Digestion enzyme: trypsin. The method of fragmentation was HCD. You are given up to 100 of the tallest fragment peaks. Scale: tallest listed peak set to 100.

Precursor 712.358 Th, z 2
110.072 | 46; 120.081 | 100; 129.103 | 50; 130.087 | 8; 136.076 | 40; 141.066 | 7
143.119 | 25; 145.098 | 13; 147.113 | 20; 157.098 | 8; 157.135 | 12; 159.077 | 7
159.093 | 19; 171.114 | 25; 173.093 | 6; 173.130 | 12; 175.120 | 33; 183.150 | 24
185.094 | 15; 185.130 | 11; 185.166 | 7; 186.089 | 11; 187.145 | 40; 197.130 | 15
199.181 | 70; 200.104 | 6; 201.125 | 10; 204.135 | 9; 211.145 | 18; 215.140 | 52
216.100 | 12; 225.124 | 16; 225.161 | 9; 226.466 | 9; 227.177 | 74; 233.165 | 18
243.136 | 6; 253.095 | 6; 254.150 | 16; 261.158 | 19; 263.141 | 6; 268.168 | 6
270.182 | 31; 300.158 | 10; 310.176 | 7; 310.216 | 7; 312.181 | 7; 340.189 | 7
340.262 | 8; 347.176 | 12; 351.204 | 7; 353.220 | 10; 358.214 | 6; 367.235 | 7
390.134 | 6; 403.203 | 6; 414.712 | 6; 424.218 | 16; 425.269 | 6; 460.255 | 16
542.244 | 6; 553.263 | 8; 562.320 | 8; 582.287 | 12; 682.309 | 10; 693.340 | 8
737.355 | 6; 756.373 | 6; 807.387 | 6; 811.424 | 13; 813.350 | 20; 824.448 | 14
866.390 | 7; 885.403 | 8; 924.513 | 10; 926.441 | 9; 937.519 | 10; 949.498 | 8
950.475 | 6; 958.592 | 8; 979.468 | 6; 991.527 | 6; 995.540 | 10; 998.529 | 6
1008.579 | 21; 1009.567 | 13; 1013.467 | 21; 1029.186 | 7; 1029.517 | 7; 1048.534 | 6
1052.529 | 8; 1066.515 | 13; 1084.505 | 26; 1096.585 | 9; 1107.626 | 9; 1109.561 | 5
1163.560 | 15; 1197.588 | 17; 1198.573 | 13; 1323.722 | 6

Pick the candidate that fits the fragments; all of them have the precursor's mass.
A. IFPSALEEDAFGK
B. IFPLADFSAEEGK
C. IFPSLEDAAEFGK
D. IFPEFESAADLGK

The peptide is IFPSLEDAAEFGK (C).

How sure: 99%
Labelled peaks:
147.113 y1
204.135 y2
351.204 y3
737.355 y7
866.390 y8
979.468 y9
1066.515 y10
1163.560 y11
582.287 y11 2+
261.158 b2
358.214 b3
129.103 y1-H2O
130.087 y1-NH3
233.165 a2
120.081 imm(F)
Probably co-isolated: ILIASIMEEYNK (2+, m/z 712.38): b2 227.177, b3 340.262, y3 424.218, y4 553.263, y5 682.309, y6 813.350, y8 1013.467, y9 1084.505, y10 1197.588